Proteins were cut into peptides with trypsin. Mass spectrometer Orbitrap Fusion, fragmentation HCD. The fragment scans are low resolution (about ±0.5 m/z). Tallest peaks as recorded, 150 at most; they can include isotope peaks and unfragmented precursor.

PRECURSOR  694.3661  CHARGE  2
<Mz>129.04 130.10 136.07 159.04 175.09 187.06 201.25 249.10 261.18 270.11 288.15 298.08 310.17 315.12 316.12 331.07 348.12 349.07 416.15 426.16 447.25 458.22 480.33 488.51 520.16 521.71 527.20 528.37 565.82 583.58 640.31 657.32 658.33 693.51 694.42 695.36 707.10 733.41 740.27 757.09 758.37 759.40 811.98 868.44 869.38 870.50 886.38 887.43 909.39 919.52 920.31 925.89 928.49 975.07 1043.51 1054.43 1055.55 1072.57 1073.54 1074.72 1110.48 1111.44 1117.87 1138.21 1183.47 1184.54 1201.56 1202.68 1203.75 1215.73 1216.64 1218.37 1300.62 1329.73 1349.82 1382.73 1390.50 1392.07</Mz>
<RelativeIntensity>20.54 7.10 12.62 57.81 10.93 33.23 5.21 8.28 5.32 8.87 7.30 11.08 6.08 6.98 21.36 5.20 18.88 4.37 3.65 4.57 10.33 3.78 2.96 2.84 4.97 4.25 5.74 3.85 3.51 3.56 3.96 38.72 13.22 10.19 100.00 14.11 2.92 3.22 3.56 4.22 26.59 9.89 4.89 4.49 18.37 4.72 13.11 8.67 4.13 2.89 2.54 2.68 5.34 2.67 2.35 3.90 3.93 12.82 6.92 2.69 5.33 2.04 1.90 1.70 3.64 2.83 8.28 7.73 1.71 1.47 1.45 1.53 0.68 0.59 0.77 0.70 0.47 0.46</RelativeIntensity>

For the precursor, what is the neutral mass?
Using (m/z − 1.00728) × 2, the mass is 1386.718 Da.

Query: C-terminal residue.
Lysine, K.

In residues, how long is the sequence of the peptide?
Number of residues: 12.

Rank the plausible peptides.
SVEWQTPLVSNK
Est. probability: 0.99
Other candidates: none found

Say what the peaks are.
mz,ion
657.32,y6
187.06,b2
758.37,y7
316.12,b3
129.04,y1-H2O
348.12,y3
869.38,y8-NH3
658.33,y6 iso1
886.38,y8
1072.57,y9
298.08,b3-H2O
447.25,y4
759.40,y7 iso1
887.43,y8 iso1
1201.56,y10
1202.68,y10 iso1
288.15,a3
1073.54,y9 iso1
1110.48,b10-NH3
261.18,y2
331.07,y3-NH3
870.50,y8-NH3 iso1
868.44,y8-H2O
640.31,y6-NH3
1055.55,y9-NH3
1054.43,y9-H2O
1183.47,y10-H2O
1111.44,b10-NH3 iso1
1300.62,y11

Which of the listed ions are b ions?
b2 and b3.